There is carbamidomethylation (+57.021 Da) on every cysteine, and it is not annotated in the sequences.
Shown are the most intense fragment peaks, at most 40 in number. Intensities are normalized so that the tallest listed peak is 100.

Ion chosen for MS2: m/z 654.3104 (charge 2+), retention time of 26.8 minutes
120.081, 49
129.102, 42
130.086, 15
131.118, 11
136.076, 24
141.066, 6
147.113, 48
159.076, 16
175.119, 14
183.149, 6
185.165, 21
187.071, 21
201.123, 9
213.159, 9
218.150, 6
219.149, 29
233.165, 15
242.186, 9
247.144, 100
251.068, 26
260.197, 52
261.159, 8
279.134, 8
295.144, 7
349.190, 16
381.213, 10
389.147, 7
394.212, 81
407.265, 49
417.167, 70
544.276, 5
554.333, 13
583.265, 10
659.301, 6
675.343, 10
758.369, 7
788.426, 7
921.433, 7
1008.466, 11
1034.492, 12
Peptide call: LCDMLTQVGDR
Match probability: 90%
Mods: only the fixed ones
Elemental formula: C52H90N16O19S2
Calculated monoisotopic mass: 1306.6010 Da
Error: +4.0 ppm
Explained intensity: 7%
Peak identities: y(1) 175.12 | y(9) 1034.49 | y(6) 675.34 | y(5)-NH3 2+ 279.13 | b(3) 389.15 | y(7) 788.43

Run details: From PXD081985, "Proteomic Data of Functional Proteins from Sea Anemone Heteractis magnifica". The proteins had been digested by trypsin. MS2 spectra: HCD, acquired on Q Exactive.